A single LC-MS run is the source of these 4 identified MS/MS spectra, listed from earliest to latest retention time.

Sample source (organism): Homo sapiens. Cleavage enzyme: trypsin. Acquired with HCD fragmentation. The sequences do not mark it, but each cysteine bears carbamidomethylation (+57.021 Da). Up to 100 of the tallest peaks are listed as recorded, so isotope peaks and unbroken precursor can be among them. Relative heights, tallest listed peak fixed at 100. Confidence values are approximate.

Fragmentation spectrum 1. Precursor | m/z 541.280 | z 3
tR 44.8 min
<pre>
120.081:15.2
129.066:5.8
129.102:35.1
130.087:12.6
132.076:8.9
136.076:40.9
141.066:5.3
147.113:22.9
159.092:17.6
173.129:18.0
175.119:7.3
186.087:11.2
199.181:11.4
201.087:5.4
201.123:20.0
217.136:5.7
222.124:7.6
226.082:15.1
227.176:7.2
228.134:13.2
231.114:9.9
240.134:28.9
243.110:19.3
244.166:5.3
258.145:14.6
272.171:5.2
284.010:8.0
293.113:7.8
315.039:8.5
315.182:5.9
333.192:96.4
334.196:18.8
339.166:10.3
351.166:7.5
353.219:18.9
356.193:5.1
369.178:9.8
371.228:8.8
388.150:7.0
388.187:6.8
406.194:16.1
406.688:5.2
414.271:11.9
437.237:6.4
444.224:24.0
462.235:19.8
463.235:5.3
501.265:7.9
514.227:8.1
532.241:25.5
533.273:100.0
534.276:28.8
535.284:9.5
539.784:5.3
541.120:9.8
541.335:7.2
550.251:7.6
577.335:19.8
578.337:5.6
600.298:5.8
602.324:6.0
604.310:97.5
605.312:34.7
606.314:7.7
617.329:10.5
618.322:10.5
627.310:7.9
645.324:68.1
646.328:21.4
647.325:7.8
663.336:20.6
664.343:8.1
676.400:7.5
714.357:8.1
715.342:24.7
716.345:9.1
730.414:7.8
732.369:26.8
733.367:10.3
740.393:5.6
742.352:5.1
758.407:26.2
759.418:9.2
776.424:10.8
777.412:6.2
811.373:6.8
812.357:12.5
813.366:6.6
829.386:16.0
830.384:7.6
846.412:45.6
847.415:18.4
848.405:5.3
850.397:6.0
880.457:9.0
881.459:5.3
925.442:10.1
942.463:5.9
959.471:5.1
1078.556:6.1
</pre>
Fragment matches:
147.113	y1 +K
333.192	y2 +W
462.235	y3 +E
533.273	y4 +A
604.310	y5 +A
732.369	y6 +Q
846.412	y7 +N
618.322	y10++ +YLL
258.145	b2 +EK
550.251	b4 +EY
663.336	b5 +L
776.424	b6 +L
645.324	b11++
129.102	y1-H2O
130.087	y1-NH3
315.182	y2-H2O
444.224	y3-H2O
714.357	y6-H2O
715.342	y6-NH3
829.386	y7-NH3
942.463	y8-NH3
240.134	b2-H2O
369.178	b3-H2O
532.241	b4-H2O
758.407	b6-H2O
199.181	int LL-CO
201.087	int AE
227.176	int LL
228.134	int LN
243.110	int NQ
293.113	int EY
356.193	int LNQ
136.076	Imm-Y
159.092	Imm-W
334.196	y2 13C
463.235	y3 13C
534.276	y4 13C
535.284	y4 13C2
605.312	y5 13C
606.314	y5 13C2
664.343	b5 13C
716.345	y6-NH3 13C
733.367	y6 13C
830.384	y7-NH3 13C
847.415	y7 13C
Likeliest peptide: EKEYLLNQAAEWK (confidence 0.99)

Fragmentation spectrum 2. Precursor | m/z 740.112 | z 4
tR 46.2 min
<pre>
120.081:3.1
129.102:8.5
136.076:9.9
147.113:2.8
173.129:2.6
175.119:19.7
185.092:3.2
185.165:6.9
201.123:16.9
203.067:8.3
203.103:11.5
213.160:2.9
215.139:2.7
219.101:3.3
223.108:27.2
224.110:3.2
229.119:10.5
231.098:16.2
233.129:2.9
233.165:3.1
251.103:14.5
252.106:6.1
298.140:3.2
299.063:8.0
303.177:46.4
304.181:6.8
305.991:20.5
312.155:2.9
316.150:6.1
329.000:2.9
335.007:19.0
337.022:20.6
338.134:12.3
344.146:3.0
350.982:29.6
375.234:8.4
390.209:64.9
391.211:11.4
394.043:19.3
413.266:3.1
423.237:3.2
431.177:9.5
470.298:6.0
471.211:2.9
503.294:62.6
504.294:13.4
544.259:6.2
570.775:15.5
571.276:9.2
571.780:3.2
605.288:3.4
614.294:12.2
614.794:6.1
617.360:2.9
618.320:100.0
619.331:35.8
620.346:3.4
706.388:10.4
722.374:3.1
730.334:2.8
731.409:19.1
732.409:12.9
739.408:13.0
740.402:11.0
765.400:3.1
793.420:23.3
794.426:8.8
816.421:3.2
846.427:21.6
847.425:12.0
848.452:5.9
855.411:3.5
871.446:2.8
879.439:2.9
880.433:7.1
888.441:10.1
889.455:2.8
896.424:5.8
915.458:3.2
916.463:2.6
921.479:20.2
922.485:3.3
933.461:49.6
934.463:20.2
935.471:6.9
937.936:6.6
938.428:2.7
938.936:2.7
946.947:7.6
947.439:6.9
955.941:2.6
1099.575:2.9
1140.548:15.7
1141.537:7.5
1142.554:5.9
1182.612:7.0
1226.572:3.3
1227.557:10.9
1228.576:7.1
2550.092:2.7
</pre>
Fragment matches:
175.119	y1 +R
303.177	y3 +GA
390.209	y4 +S
503.294	y5 +L
618.320	y6 +D
731.409	y7 +L
846.427	y8 +D
933.461	y9 +S
880.433	y24+++
231.098	b2 +TE
955.941	b17++
1227.557	b22++
915.458	y9-H2O
765.400	y15-H2O++
816.421	y16-NH3++
896.424	b16-H2O++
946.947	b17-H2O++
203.103	a2
173.129	int TV-CO
201.123	int TV
203.067	int SD
215.139	int TI
229.119	int DL
298.140	int ESV-H2O
316.150	int ESV
344.146	int DLD
431.177	int SDLD
136.076	Imm-Y
304.181	y3 13C
391.211	y4 13C
504.294	y5 13C
732.409	y7 13C
847.425	y8 13C
916.463	y9-H2O 13C
934.463	y9 13C
935.471	y9 13C2
Likeliest peptide: TESVQYDHPNHTVTVTTISDLDLSGAR isolated at M+1 (confidence 0.90)

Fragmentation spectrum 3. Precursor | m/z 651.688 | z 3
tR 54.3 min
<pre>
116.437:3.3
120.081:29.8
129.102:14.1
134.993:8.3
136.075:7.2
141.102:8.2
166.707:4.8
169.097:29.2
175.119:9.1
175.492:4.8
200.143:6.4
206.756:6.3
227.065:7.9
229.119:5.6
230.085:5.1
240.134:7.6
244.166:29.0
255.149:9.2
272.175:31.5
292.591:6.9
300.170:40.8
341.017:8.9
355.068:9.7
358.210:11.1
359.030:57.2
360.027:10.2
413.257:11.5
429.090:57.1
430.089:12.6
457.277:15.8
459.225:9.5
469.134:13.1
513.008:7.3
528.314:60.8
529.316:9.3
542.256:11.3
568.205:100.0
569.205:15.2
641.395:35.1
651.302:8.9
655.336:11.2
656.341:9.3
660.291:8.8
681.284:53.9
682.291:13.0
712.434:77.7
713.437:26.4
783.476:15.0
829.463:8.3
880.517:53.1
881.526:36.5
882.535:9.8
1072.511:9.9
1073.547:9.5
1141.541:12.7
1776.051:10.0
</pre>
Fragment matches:
244.166	y2 +PK
358.210	y3 +N
457.277	y4 +V
528.314	y5 +A
641.395	y6 +I
712.434	y7 +A
783.476	y8 +A
880.517	y9 +P
300.170	b2 +WL
413.257	b3 +I
1072.511	b9
129.102	y1-H2O
272.175	a2
141.102	int PA-CO
169.097	int PA
229.119	int DL
240.134	int PAA
529.316	y5 13C
713.437	y7 13C
881.526	y9 13C
882.535	y9 13C2
Likeliest peptide: WLISTDLDQPAAIAVNPK isolated at M+1 (confidence 0.90)

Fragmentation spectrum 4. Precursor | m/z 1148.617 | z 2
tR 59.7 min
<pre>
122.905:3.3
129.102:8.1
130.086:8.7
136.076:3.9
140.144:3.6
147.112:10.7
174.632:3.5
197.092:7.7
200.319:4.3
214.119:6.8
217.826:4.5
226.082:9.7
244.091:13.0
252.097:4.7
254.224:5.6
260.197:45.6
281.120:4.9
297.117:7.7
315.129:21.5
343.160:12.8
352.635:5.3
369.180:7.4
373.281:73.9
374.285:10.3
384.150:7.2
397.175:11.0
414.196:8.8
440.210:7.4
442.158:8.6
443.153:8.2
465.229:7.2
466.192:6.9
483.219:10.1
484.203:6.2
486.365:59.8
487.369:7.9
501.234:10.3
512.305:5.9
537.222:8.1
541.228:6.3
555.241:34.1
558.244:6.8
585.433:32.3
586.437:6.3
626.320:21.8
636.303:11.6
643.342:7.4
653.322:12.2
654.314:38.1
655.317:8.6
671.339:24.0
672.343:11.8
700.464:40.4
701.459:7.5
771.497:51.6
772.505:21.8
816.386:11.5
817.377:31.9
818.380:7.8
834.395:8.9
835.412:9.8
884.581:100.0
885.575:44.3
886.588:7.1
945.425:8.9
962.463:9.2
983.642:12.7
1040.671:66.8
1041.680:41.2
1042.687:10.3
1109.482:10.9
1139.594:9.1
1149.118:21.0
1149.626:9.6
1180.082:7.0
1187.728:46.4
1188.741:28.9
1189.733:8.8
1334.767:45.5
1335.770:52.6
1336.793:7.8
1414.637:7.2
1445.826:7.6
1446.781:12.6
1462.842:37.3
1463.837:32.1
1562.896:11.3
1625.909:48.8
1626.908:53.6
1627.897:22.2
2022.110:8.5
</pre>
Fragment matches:
147.112	y1 +K
260.197	y2 +L
373.281	y3 +L
486.365	y4 +I
585.433	y5 +V
700.464	y6 +D
771.497	y7 +A
884.581	y8 +L
983.642	y9 +V
1040.671	y10 +G
1187.728	y11 +F
1334.767	y12 +M[Oxidation]
1462.842	y13 +Q
1625.909	y14 +Y
214.119	b2 +VN
343.160	b3 +E
414.196	b4 +A
501.234	b5 +S
558.244	b6 +G
671.339	b7 +L
834.395	b8 +Y
962.463	b9 +Q
1109.482	b10 +M[Oxidation]
129.102	y1-H2O
130.086	y1-NH3
1445.826	y13-NH3
197.092	b2-NH3
397.175	b4-NH3
483.219	b5-H2O
484.203	b5-NH3
541.228	b6-NH3
653.322	b7-H2O
654.314	b7-NH3
816.386	b8-H2O
817.377	b8-NH3
945.425	b9-NH3
643.342	a7
1139.594	prec-H2O++
226.082	int NE-H2O
244.091	int NE
297.117	int NEA-H2O
315.129	int NEA
136.076	Imm-Y
374.285	y3 13C
487.369	y4 13C
586.437	y5 13C
655.317	b7-NH3 13C
672.343	b7 13C
772.505	y7 13C
818.380	b8-NH3 13C
1041.680	y10 13C
1042.687	y10 13C2
1188.741	y11 13C
1335.770	y12 13C
1463.837	y13 13C
1626.908	y14 13C
Likeliest peptide: VNEASGLYQM[Oxidation]FGVLADVILLK (confidence 0.99)